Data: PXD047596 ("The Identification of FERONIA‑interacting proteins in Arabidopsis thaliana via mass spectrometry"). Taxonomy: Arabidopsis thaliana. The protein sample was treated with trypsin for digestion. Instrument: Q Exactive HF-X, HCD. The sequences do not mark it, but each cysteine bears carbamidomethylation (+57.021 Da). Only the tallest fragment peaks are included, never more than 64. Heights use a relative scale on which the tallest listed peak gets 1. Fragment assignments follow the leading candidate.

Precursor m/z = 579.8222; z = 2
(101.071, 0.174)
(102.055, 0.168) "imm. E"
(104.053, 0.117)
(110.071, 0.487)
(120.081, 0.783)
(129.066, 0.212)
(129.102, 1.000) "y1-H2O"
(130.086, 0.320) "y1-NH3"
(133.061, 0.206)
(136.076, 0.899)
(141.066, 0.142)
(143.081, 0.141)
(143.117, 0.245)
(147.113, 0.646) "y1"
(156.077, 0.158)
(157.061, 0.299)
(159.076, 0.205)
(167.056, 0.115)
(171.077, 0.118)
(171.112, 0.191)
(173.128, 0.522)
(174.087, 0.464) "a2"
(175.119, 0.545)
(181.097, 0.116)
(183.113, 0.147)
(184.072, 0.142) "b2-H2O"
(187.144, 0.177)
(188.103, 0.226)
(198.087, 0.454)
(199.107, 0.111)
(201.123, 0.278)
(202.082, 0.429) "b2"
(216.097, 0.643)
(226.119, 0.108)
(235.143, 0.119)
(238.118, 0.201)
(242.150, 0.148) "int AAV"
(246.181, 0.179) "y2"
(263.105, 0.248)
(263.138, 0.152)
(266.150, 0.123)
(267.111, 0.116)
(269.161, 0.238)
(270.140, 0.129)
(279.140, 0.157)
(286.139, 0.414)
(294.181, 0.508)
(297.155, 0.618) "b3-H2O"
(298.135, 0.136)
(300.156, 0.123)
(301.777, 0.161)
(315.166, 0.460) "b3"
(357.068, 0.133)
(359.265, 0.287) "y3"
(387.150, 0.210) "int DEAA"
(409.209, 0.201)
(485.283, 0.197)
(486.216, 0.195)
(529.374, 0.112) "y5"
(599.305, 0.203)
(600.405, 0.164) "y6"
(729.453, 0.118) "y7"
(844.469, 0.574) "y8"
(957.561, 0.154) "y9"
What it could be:
  NSLDEAAVLVK (almost certain, 99%)
PTMs: none | Calculated monoisotopic mass: 1157.6292 Da | Matched intensity: 35% | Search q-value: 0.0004 | Observed mass: 1157.630 Da | Order not shown by the fragments: N1-S2, A7-V8